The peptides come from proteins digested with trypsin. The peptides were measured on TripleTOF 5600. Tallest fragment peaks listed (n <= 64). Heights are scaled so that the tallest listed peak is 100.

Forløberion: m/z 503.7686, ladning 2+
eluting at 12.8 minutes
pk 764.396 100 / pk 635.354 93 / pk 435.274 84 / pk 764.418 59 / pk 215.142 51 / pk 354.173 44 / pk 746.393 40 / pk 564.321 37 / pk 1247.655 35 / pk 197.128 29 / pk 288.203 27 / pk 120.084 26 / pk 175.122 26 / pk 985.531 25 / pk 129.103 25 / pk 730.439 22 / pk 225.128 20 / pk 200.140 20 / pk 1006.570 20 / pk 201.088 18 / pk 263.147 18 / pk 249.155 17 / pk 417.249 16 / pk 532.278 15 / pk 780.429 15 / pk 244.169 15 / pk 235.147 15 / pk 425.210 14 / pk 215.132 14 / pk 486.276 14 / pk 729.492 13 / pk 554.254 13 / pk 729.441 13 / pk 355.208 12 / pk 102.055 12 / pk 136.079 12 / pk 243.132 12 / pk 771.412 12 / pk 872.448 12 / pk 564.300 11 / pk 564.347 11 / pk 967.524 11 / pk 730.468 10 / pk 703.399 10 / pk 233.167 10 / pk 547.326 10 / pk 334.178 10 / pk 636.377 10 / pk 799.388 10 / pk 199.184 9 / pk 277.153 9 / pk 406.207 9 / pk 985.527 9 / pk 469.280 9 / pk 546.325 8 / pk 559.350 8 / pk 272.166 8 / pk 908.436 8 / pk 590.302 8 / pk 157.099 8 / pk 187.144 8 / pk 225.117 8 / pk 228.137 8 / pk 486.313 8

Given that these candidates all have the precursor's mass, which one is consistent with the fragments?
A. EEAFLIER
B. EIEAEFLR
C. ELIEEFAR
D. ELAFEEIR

B fits best. The number of matched b and y ions is 2 for A, 7 for B, 3 for C and 5 for D.

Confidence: 0.99
Peak labels:
ion	m/z
a1	102.06
Imm-F	120.08
y1	175.12
int. EA	201.09
a2	215.14
b2-H2O	225.13
b2	243.13
y2	288.20
b3-H2O	354.17
b4-H2O	425.21
y3	435.27
b5-H2O	554.25
y4	564.32
y5	635.35
y6-H2O	746.39
y6	764.40